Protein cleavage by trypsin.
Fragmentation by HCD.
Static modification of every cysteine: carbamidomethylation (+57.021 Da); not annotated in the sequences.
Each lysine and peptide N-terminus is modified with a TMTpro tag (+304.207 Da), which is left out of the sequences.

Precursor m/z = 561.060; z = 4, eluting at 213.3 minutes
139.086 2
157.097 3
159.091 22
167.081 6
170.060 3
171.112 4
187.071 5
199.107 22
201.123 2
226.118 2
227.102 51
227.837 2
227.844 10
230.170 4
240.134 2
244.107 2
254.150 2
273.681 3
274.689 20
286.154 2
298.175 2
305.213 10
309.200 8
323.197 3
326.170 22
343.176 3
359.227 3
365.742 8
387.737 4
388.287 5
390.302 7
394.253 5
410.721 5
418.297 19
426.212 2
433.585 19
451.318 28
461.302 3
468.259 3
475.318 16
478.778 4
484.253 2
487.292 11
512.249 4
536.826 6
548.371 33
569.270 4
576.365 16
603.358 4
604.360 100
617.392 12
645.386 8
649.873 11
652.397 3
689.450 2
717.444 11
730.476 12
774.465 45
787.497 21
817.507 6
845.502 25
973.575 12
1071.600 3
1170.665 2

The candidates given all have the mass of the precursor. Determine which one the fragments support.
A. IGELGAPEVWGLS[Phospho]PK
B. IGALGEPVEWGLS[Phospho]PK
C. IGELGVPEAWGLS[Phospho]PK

A. A count of matched b and y ions gives 11 for A, 7 for B and 9 for C.

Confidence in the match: 99%
What each peak is: imm(W) at 159.091 | int. LG at 171.112 | int. GE at 187.071 | int. PE-CO at 199.107 | int. GAP at 226.118 | int. PE at 227.102 | int. WG at 244.107 | y2++ at 274.689 | int. VW at 286.154 | tag ion at 305.213 | y3-H3PO4++ at 309.200 | int. PEV at 326.170 | int. VWG at 343.176 | y4-H3PO4++ at 365.742 | a1+ at 390.302 | y5-H3PO4++ at 394.253 | b1+ at 418.297 | y1+ at 451.318 | b2+ at 475.318 | y6-H3PO4++ at 487.292 | int. PEVW at 512.249 | y7-H3PO4++ at 536.826 | y2+ at 548.371 | int. PEVWG at 569.270 | a3+ at 576.365 | b3+ at 604.360 | y3-H3PO4+ at 617.392 | y9-H3PO4++ at 649.873 | a4+ at 689.450 | b4+ at 717.444 | y4-H3PO4+ at 730.476 | b5+ at 774.465 | y5-H3PO4+ at 787.497 | a6+ at 817.507 | b6+ at 845.502 | y6-H3PO4+ at 973.575 | b8+ at 1071.600 | b9+ at 1170.665